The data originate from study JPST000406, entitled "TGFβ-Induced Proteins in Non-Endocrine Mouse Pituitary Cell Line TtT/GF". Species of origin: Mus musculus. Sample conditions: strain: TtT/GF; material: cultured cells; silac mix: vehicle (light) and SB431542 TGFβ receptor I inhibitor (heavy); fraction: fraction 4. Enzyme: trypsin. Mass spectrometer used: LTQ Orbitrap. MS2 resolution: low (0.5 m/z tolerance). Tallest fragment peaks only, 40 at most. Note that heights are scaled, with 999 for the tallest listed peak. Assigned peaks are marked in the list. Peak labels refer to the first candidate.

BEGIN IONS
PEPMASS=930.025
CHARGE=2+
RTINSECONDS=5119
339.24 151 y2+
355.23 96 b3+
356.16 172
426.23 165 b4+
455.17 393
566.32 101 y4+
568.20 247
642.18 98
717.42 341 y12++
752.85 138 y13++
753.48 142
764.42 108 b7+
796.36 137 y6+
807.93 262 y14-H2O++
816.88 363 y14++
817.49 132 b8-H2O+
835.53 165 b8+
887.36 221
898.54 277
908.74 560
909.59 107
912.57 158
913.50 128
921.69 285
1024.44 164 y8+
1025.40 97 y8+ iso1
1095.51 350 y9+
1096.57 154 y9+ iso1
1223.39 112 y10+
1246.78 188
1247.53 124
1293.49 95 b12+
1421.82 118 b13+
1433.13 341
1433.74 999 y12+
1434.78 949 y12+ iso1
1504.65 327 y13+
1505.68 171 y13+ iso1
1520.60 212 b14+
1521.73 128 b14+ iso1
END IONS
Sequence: LLQAPLQADLTEQVWK[Label:13C(6)]
ID confidence: high
PTMs: a heavy SILAC label on K16
Molecular formula: C79[13C]6H137N21O25
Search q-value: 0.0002
Protein match: Scavenger receptor class A member 5 (Scara5, Q8K299)
Precursor neutral mass: 1858.035 Da
Residues whose order the peaks leave open: P5-L6, D9-L10, T11-E12, W15-K16